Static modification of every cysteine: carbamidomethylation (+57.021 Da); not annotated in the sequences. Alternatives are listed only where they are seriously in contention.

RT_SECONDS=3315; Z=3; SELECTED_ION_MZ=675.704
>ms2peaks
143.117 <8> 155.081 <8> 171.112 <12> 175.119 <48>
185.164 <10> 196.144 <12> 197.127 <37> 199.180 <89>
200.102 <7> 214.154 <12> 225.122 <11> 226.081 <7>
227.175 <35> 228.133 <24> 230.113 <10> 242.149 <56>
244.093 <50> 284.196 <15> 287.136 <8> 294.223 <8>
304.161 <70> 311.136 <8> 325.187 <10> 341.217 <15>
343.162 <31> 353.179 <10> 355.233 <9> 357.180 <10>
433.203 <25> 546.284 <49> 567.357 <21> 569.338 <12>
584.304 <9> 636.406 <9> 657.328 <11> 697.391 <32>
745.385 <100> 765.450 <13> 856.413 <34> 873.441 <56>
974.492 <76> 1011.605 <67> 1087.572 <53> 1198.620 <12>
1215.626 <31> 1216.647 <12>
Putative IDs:
- IIGAVDQIQLTQAQLEER (confidence 0.99)
Mods: none | Elemental formula: C87H149N25O30 | Matched intensity: 76% | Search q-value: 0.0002 | Protein: Caveolae-associated protein 1 (CAVIN1, Q6NZI2) | Order not fixed by the main ion series: V5-Q7, A13-Q14
Assignments: 143.117 (IG-CO internal), 171.112 (IG internal), 175.119 (y1), 199.180 (a2), 200.102 (QA internal), 214.154 (QI-CO internal), 227.175 (b2), 228.133 (GAV internal), 230.113 (TQ internal), 242.149 (QI internal), 244.093 (DQ internal), 284.196 (b3), 287.136 (y2-NH3), 304.161 (y2), 341.217 (IGAV internal), 343.162 (VDQ internal), 355.233 (b4), 433.203 (y3), 546.284 (y4), 697.391 (b7), 745.385 (y6), 856.413 (y7-NH3), 873.441 (y7), 974.492 (y8), 1087.572 (y9), 1215.626 (y10)

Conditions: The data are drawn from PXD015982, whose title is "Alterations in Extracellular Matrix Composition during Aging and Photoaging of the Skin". The sample was prepared from Homo sapiens. Digestion protease: trypsin. MS instrument: LTQ Orbitrap Velos.